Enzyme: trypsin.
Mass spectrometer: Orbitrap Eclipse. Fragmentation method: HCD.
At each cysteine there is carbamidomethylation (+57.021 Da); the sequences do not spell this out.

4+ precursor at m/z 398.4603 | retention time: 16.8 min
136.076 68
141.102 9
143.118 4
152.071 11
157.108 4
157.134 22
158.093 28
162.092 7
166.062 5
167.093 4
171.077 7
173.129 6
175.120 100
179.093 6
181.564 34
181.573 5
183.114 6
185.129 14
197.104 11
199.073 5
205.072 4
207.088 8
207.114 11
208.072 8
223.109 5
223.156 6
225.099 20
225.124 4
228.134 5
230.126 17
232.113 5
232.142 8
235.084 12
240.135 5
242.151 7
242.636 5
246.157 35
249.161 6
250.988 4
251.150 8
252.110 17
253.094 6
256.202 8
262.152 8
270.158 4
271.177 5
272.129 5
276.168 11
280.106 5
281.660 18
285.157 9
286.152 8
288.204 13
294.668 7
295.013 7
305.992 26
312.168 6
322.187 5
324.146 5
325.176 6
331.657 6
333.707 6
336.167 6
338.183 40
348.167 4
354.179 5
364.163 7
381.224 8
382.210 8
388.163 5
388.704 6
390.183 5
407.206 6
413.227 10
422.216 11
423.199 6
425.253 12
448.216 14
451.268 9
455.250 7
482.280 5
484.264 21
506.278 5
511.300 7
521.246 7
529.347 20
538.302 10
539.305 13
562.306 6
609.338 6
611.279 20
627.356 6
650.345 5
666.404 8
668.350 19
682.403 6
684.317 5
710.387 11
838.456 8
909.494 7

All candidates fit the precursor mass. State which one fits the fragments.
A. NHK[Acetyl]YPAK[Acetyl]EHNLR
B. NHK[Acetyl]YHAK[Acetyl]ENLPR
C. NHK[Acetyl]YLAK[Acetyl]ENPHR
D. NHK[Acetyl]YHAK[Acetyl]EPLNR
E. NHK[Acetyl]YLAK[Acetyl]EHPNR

Candidate A: NHK[Acetyl]YPAK[Acetyl]EHNLR.

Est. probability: 0.90
Peak identities:
| m/z | ion |
|---|---|
| 136.076 | imm. Y |
| 143.118 | imm. K(ac) |
| 157.108 | y1-H2O |
| 158.093 | y1-NH3 |
| 175.120 | y1 |
| 235.084 | b2-NH3 |
| 252.110 | b2 |
| 270.158 | y4++ |
| 271.177 | y2-NH3 |
| 288.204 | y2 |
| 422.216 | b3 |
| 455.250 | y7++ |
| 539.305 | y4 |
| 650.345 | y5-H2O |
| 668.350 | y5 |
| 838.456 | y6 |
| 909.494 | y7 |